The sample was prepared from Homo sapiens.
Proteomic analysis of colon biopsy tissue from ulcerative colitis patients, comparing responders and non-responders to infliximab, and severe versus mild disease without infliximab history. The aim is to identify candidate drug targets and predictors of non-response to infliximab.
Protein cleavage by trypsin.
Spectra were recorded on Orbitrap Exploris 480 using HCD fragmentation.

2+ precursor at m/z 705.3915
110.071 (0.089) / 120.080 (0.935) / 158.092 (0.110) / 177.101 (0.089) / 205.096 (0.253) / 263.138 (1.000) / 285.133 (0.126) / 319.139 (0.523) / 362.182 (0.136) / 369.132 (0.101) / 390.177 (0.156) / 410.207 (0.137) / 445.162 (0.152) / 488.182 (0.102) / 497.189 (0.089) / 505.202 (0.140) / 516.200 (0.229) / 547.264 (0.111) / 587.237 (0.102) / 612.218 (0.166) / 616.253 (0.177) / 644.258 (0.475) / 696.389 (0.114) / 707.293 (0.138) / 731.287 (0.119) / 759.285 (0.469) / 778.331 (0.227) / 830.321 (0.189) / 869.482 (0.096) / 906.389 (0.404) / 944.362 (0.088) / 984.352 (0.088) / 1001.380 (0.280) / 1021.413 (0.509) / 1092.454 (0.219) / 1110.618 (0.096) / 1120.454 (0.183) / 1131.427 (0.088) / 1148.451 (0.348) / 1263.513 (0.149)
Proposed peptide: unassigned